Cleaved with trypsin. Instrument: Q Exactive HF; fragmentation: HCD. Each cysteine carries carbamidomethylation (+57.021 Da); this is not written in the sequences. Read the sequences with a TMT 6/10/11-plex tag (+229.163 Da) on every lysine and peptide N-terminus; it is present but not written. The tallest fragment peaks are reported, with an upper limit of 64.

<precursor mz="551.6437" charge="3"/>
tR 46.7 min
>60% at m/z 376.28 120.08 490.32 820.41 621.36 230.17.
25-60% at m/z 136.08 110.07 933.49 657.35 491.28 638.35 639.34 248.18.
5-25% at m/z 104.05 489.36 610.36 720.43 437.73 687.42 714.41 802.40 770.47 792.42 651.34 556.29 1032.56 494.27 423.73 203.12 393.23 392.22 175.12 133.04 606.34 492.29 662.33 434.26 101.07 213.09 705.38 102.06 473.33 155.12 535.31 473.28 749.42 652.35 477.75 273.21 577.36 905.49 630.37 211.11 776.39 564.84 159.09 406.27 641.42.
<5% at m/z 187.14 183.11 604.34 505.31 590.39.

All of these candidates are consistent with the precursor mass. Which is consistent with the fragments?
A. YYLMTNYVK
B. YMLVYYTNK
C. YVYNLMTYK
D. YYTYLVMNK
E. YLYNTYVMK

YYTYLVMNK, choice D. Matched b and y ions stand at 3 for A, 3 for B, 3 for C, 10 for D and 2 for E.

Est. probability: 99%
Peak annotations:
  376.28 y(1)
  490.32 y(2)
  820.41 b(4)
  621.36 y(3)
  230.17 whole tag
  136.08 immonium Y
  933.49 b(5)
  657.35 b(3)
  104.05 immonium M
  720.43 y(4)
  802.40 b(4)-H2O
  792.42 a(4)
  556.29 b(2)
  1032.56 b(6)
  393.23 b(1)
  905.49 a(5)
  604.34 y(3)-NH3